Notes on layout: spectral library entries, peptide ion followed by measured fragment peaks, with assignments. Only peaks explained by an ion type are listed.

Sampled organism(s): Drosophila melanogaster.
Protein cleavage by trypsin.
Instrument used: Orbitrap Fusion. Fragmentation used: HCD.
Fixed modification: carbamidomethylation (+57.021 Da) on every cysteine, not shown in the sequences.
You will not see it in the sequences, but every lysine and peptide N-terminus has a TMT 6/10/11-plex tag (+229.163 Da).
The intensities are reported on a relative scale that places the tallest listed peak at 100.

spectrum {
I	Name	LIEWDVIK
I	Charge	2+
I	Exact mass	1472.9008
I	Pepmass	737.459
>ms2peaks
{159.092, 8.5%} [immonium W]
{230.170, 100.0%} [tag ion]
{315.259, 23.5%} [a1]
{343.254, 54.4%} [b1]
{376.275, 39.9%} [y1]
{456.338, 22.3%} [b2]
{489.359, 29.1%} [y2]
{557.384, 7.9%} [a3]
{585.380, 28.8%} [b3]
{588.428, 24.9%} [y3]
{703.455, 14.4%} [y4]
{886.484, 59.5%} [b5]
{889.534, 15.7%} [y5]
{985.558, 17.6%} [b6]
{1018.577, 15.9%} [y6]
{1131.663, 12.7%} [y7]
}
Probability correct: 0.99

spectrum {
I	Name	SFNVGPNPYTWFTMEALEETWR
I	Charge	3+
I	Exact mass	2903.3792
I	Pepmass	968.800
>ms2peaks
{159.091, 49.5%} [immonium W]
{175.119, 29.4%} [y1]
{212.103, 26.8%} [internal-PN]
{344.159, 13.1%} [internal-PYT-H2O]
{362.170, 12.3%} [internal-PYT]
{462.245, 16.0%} [y3]
{578.313, 61.1%} [b3]
{591.289, 17.6%} [y4]
{677.380, 37.5%} [b4]
{734.402, 46.8%} [b5]
{904.450, 24.1%} [y7]
{945.497, 100.0%} [b7]
{1033.494, 19.0%} [y8]
{1164.537, 27.9%} [y9]
{1265.579, 24.7%} [y10]
{1288.648, 14.7%} [b10-H2O]
{1394.635, 12.9%} [y11-H2O]
{1412.648, 32.6%} [y11]
}
Probability correct: 0.99

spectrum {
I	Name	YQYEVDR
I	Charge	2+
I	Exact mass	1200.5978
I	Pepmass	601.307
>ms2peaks
{112.087, 9.9%} [immonium R-NH3]
{136.075, 13.8%} [immonium Y]
{158.092, 18.8%} [y1-NH3]
{175.119, 100.0%} [y1]
{230.169, 89.4%} [tag ion]
{389.213, 5.4%} [y3]
{393.233, 9.3%} [b1]
{521.292, 18.3%} [b2]
{684.354, 8.2%} [b3]
{813.397, 15.2%} [b4]
}
Probability correct: 0.98

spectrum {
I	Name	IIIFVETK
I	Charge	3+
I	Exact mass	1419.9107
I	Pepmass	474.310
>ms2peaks
{120.081, 86.5%} [immonium F]
{230.170, 46.5%} [tag ion]
{343.254, 48.5%} [b1]
{456.337, 90.0%} [b2]
{477.325, 47.9%} [y2]
{569.422, 100.0%} [b3]
{606.364, 76.6%} [y3]
}
Probability correct: 0.99

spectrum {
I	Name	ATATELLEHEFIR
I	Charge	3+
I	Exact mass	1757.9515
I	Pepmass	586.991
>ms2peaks
{110.071, 62.7%} [immonium H]
{112.087, 10.3%} [immonium R-NH3]
{120.081, 22.5%} [immonium F]
{175.118, 68.6%} [y1]
{230.170, 39.4%} [tag ion]
{249.098, 14.2%} [internal-EH-H2O]
{267.108, 17.5%} [internal-EH]
{271.176, 11.2%} [y2-NH3]
{351.189, 19.8%} [y5^2]
{396.150, 16.0%} [internal-EHE]
{402.255, 20.3%} [b2]
{435.272, 24.0%} [y3]
{473.292, 20.4%} [b3]
{556.329, 39.3%} [b4-H2O]
{564.313, 42.3%} [y4]
{574.339, 54.2%} [b4]
{675.386, 17.5%} [a5]
{685.371, 20.5%} [b5-H2O]
{701.371, 44.1%} [y5]
{703.380, 100.0%} [b5]
{816.464, 25.0%} [b6]
{830.416, 43.6%} [y6]
{943.494, 31.7%} [y7]
{1056.582, 13.5%} [y8]
}
Probability correct: 0.99

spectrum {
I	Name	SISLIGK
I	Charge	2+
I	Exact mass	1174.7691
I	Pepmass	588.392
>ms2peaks
{201.123, 5.5%} [internal-IS]
{230.170, 100.0%} [tag ion]
{289.207, 18.9%} [a1]
{317.202, 59.1%} [b1]
{376.275, 20.6%} [y1]
{402.291, 22.7%} [a2]
{412.275, 3.8%} [b2-H2O]
{430.286, 28.2%} [b2]
{433.297, 71.8%} [y2]
{489.323, 7.6%} [a3]
{499.308, 8.1%} [b3-H2O]
{517.318, 60.5%} [b3]
{546.381, 44.9%} [y3]
{579.386, 6.8%} [parent-H2O^2]
{602.407, 21.2%} [a4]
{612.391, 15.9%} [b4-H2O]
{630.402, 66.0%} [b4]
{659.465, 20.3%} [y4]
{715.491, 8.8%} [a5]
{743.486, 38.6%} [b5]
{746.497, 50.0%} [y5]
{800.508, 11.0%} [b6]
{859.582, 20.0%} [y6]
}
Probability correct: 0.99